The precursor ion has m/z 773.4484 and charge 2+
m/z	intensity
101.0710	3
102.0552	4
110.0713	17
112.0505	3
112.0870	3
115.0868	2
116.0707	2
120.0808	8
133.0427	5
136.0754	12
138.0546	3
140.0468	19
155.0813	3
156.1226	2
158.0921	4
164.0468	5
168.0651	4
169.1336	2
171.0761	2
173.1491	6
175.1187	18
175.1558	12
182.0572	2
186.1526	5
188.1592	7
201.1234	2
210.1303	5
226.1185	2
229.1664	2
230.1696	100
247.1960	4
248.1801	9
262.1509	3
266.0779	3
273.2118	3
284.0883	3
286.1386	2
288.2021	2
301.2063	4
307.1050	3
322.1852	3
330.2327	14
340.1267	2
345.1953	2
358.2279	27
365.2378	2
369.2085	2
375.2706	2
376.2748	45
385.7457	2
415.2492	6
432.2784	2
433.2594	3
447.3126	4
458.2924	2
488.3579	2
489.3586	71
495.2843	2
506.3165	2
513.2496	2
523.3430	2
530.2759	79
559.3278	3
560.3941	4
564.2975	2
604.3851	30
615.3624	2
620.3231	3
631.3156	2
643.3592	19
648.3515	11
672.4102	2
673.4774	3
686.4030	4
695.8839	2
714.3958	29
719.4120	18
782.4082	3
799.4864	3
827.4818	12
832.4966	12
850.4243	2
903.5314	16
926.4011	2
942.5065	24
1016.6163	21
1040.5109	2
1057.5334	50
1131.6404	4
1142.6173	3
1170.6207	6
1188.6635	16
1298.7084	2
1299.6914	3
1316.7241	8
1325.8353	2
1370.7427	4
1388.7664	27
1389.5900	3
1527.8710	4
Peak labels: 101.0710: Imm-Q, 230.1696: cleaved tag, 286.1386: internal GDI, 330.2327: a1, 358.2279: b1, 376.2748: y1, 415.2492: b2, 489.3586: y2, 513.2496: b3-NH3, 530.2759: b3, 604.3851: y3, 615.3624: a4, 643.3592: b4, 686.4030: a5, 714.3958: b5, 719.4120: y4, 799.4864: a6, 827.4818: b6, 832.4966: y5, 903.5314: y6, 942.5065: b7, 1016.6163: y7, 1040.5109: b8-NH3, 1057.5334: b8, 1131.6404: y8, 1142.6173: a9, 1170.6207: b9, 1188.6635: y9
Putative IDs:
- (tmt)-QGDIAIDDLK(tmt) (85%)
- (tmt)-QGDIAIDDIK(tmt) (15%)
Modifications: a TMT 6/10/11-plex tag on the N-terminus and a TMT 6/10/11-plex tag on K10
Formula: C62[13C]8H118N14[15N]2O22
Calculated mass: 1544.8816 Da
Precursor error: +0.4 ppm
Matched intensity: 66%
Backbone bonds with an ion: 9 of 9

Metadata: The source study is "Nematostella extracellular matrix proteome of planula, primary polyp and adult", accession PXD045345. Sample organism: Nematostella vectensis. Proteins were subjected to digestion with trypsin. Run on Q Exactive.